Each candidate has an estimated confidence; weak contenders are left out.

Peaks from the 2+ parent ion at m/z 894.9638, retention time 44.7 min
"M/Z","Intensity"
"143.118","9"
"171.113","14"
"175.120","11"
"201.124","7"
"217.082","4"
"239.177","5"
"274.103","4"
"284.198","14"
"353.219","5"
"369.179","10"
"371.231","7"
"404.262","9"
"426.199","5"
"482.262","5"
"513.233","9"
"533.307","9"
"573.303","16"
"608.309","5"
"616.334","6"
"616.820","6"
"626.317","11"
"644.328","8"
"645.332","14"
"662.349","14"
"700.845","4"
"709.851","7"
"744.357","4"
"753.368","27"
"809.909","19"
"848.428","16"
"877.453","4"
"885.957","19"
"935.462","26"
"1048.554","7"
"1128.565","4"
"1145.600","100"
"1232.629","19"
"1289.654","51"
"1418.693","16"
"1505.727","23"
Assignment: GLLSQ(deam)GSPLSWEETKR, probability 99%
Modified residues: deamidation on Q5; Chemical formula: C78H125N21O27; Calculated mass: 1787.9054 Da; Precursor mass error: +4.3 ppm; Measured neutral mass: 1787.913 Da; Order not shown by the fragments: G1-L2, T14-K15
Annotation: 143.118 is a2, 171.113 is b2, 175.120 is y1, 201.124 is int. LS, 217.082 is int. SQ(deam), 274.103 is int. SQ(deam)G, 284.198 is b3, 353.219 is b4-H2O, 371.231 is b4, 404.262 is y3, 482.262 is b5-H2O, 533.307 is y4, 573.303 is y9²⁺, 608.309 is y10-NH3²⁺, 616.334 is a7, 616.820 is y10²⁺, 626.317 is b7-H2O, 644.328 is b7, 645.332 is y11²⁺, 662.349 is y5, 700.845 is y12-H2O²⁺, 709.851 is y12²⁺, 744.357 is y13-H2O²⁺, 753.368 is y13²⁺, 809.909 is y14²⁺, 848.428 is y6, 885.957 is p-H2O²⁺, 935.462 is y7, 1048.554 is y8, 1128.565 is y9-NH3, 1145.600 is y9, 1232.629 is y10, 1289.654 is y11, 1418.693 is y12, 1505.727 is y13

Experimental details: Taxon: Homo sapiens. Protease used: trypsin. Fragmentation mode: HCD.